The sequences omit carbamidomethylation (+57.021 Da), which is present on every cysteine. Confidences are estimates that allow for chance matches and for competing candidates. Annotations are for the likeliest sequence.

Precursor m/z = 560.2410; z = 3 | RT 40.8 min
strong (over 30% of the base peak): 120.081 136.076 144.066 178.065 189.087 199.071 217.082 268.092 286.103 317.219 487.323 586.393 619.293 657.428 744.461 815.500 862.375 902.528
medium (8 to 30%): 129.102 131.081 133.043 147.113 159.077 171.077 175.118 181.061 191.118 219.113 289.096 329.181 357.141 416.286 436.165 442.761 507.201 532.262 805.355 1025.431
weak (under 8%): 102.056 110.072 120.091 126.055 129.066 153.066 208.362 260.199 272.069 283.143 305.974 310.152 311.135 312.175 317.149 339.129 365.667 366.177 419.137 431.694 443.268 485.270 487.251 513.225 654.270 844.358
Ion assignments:
- 175.118: y1+
- 312.175: y2+
- 532.262: y4+
- 619.293: y5+
- 310.152: y5++
- 805.355: y7+
- 862.375: y8+
- 431.694: y8++
- 1025.431: y9+
- 513.225: y9++
- 289.096: b2+
- 436.165: b3+
- 507.201: b4+
- 654.270: b5+
- 365.667: y6-H2O++
- 844.358: y8-H2O+
- 272.069: b2-NH3+
- 419.137: b3-NH3+
- 133.043: a1+
- 102.056: E immonium
- 110.072: H immonium
- 120.081: F immonium
- 136.076: Y immonium
Assignment: CQFAFYGGESGYHR
Est. probability: 0.99
Not ruled out: none found
PTMs: only the fixed ones
Formula: C75H99N21O22S
Matched intensity: 32%
Protein: Choline transporter-like protein 2 (SLC44A2, Q8IWA5)
Residues: 427-440
Organism: Homo sapiens
Observed mass: 1677.701 Da
Stretches of unproven order: C1-Q2, G8-E9, G11-Y12

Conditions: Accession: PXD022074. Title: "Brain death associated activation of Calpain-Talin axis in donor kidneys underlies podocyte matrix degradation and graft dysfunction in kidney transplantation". This one is from Homo sapiens. Conditions of this sample: run type: fraction series; material: kidney cortex biopsy, pooled; fraction: gel slice 10. Proteins were proteolysed with trypsin. The peptides were measured on Q Exactive HF.